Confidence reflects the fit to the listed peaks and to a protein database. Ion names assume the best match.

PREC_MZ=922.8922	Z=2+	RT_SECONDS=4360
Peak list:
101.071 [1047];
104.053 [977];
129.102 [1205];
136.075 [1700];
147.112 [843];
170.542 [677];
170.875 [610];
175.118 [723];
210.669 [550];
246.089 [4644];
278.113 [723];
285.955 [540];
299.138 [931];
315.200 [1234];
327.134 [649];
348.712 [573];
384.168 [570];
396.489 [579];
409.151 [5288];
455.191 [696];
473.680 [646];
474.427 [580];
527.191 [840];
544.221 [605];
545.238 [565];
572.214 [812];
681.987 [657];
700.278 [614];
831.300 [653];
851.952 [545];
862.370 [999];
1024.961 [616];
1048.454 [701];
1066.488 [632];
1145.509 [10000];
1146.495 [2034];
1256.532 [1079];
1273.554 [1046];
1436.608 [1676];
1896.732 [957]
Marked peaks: immonium Q at 101.071, immonium M at 104.053, y1-H2O+ at 129.102, immonium Y at 136.075, y1+ at 147.112, b2+ at 246.089, internal-NY at 278.113, internal-YY-CO at 299.138, y3+ at 315.200, internal-YY at 327.134, b3+ at 409.151, internal-YYQ at 455.191, a4+ at 544.221, b4+ at 572.214, b5+ at 700.278, y8+ at 862.370, y9+ at 1048.454, y10+ at 1145.509, y11-NH3+ at 1256.532, y11+ at 1273.554, y12+ at 1436.608
First choice: MNYYQPWSSEDEPAK [0.99]
Formula: C82H113N19O28S
Calculated monoisotopic mass: 1843.7723 Da
Precursor mass error: -1.3 ppm
Matched intensity: 73%
Cleavages seen: 8 of 14
Species: Marchantia polymorpha
Order not shown by the fragments: M1-N2, S8-E12, P13-A14

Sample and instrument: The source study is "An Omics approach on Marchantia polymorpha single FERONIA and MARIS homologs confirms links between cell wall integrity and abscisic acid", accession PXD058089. Origin (species): Marchantia polymorpha. The sample: run type: fraction series; material: thallus with rhizoids; pooled conditions: Tak-1, Tak-2, Mpfer-1, Mpmri-1; extract: strong cation exchange fractionation; fraction: SCX fraction 6. Enzymatic digestion was performed using trypsin. Spectra were acquired by HCD fragmentation; the instrument was Q Exactive Plus.